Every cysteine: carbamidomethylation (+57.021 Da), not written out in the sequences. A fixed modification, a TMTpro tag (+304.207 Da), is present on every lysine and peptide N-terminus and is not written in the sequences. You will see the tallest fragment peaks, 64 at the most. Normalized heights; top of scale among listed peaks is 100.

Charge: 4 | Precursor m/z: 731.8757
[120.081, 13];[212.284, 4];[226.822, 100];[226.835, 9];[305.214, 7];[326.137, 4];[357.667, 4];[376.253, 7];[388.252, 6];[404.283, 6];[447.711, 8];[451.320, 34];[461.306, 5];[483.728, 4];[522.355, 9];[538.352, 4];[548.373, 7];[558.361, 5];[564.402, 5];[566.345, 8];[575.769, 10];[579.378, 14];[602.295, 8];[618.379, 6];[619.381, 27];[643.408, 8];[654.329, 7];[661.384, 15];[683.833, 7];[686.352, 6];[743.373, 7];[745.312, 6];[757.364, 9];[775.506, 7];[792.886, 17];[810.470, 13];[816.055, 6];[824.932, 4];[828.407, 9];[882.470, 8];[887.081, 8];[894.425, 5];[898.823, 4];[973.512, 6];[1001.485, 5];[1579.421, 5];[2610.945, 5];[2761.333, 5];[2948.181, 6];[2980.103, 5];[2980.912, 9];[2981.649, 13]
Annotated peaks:
* 451.320 = y1
* 566.345 = y2
* 810.470 = y4
* 602.295 = b8++
* 683.833 = b9++
* 757.364 = b10++
* 792.886 = b11++
* 828.407 = b12++
* 120.081 = imm F
* 305.214 = whole tag
Matches:
#1 TIYPHGDDYFAAMNLTPFDK, probability 90%
Calculated mass: 2923.4712 Da | Precursor error: +0.9 ppm | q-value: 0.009 | Protein: Uracil-DNA glycosylase (ung, Q6MHP0) | Protein's organism: Bdellovibrio bacteriovorus | Neutral mass: 2923.474 Da | Residues whose order the peaks leave open: T1-D8, M13-T16, P17-F18

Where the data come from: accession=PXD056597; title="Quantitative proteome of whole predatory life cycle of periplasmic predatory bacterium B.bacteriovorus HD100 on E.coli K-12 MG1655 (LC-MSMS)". Sample species: Bdellovibrio bacteriovorus HD100. Conditions of this sample: strain: HD100 and K-12 MG1655; material: cell pellet; genotype: wild type; medium: Ca/HEPES buffer. The sample was digested using trypsin. Run on Orbitrap Fusion Lumos.